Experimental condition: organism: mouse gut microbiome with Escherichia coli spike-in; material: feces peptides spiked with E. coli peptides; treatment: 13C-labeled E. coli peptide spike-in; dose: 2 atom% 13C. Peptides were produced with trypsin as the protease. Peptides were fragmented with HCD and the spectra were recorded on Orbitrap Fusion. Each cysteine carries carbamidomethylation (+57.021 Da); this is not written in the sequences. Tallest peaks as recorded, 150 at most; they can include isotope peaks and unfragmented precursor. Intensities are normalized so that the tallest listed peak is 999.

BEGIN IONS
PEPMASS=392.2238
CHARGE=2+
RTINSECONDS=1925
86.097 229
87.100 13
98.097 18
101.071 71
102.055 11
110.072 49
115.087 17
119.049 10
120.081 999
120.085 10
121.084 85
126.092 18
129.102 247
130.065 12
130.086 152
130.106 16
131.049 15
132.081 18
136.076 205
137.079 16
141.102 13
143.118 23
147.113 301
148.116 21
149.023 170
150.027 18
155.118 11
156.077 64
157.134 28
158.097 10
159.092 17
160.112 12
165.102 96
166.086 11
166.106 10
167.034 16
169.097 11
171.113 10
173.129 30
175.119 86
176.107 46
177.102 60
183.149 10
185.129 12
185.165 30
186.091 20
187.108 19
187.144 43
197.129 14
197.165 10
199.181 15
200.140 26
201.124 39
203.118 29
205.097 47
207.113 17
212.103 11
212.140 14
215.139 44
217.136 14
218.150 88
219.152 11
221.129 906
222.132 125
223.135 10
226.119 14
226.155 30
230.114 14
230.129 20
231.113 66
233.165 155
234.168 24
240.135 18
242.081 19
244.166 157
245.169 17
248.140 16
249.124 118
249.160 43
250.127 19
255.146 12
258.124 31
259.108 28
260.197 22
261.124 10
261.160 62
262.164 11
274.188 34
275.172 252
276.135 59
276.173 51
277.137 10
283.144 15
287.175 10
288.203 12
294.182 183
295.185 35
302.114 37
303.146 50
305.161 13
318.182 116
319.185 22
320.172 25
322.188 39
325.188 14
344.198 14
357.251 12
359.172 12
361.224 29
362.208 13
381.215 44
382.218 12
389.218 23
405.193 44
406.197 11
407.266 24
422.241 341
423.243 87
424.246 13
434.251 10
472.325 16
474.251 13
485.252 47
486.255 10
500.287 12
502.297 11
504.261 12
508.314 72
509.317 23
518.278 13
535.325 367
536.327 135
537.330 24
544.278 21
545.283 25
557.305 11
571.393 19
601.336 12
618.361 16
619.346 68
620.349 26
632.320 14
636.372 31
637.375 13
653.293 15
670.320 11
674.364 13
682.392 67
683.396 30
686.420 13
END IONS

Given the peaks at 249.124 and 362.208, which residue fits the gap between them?
Between the peaks lies a gap of 113.084, matching leucine or isoleucine (L/I), for which the residue mass is 113.084.

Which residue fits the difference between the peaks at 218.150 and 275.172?
The gap is 57.022, which matches glycine (G), residue mass 57.021.

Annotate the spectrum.
147.113 (y1 +K), 218.150 (y2 +A), 275.172 (y3 +G), 422.241 (y4 +F), 535.325 (y5 +I), 682.392 (y6 +F), 249.124 (b2 +TF), 362.208 (b3 +I), 129.102 (y1-H2O), 130.086 (y1-NH3), 200.140 (y2-H2O), 201.124 (y2-NH3), 231.113 (b2-H2O), 344.198 (b3-H2O), 221.129 (a2), 177.102 (int. FG-CO), 205.097 (int. FG), 233.165 (int. FI-CO), 261.160 (int. FI), 276.135 (int. FGA), 318.182 (int. IFG), 389.218 (int. IFGA), 86.097 (immonium L/I), 120.081 (immonium F), 87.100 (immonium L/I iso1), 121.084 (immonium F iso1), 130.106 (y1-H2O iso1), 148.116 (y1 iso1), 219.152 (y2 iso1), 222.132 (a2 iso1), 223.135 (a2 iso2), 234.168 (int. FI-CO iso1), 250.127 (b2 iso1), 262.164 (int. FI iso1), 276.173 (y3 iso1), 277.137 (int. FGA iso1), 319.185 (int. IFG iso1), 423.243 (y4 iso1), 424.246 (y4 iso2), 536.327 (y5 iso1), 537.330 (y5 iso2), 683.396 (y6 iso1)

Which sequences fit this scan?
TFIFGAK (almost certain, 99%)

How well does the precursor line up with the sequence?
Error in ppm: +0.5 (calculated m/z 392.2236).

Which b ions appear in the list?
b2 and b3.